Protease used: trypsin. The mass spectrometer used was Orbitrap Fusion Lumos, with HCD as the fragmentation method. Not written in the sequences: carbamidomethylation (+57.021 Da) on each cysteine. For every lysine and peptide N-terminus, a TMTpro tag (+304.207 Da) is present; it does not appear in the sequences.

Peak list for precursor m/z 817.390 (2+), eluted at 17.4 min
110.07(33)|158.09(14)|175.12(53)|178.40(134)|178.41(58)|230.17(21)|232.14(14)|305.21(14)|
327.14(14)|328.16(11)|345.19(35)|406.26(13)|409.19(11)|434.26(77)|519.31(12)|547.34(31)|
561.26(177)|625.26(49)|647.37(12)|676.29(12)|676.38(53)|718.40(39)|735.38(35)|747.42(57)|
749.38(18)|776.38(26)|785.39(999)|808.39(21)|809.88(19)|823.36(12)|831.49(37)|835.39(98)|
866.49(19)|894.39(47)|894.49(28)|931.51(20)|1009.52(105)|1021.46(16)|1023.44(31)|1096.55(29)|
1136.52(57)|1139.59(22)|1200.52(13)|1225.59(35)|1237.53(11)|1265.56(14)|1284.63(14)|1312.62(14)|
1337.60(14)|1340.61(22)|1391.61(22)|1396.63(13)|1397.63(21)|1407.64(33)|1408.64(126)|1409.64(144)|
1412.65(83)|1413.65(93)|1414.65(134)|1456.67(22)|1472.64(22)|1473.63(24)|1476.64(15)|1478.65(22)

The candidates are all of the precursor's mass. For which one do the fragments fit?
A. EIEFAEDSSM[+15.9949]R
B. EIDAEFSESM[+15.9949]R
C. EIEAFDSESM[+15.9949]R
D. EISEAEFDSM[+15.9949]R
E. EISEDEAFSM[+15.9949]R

Option: C; peptide: EIEAFDSESM[+15.9949]R.

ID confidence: 0.99
Labelled peaks: y1 (175.12), y3 (409.19), y5 (625.26), y10 (1200.52), b1 (434.26), b2 (547.34), b3 (676.38), b4 (747.42), b5 (894.49), b6 (1009.52), b7 (1096.55), b8 (1225.59), b9 (1312.62), y1-NH3 (158.09), y3-CH4SO (345.19), y5-CH4SO (561.26), y6-CH4SO (676.29), y7-CH4SO (823.36), y8-CH4SO (894.39), y9-CH4SO (1023.44), y10-CH4SO (1136.52), a1 (406.26), a5 (866.49), a9 (1284.63), precursor-CH4SO²⁺ (785.39), precursor-H2O²⁺ (808.39), tag ion (305.21)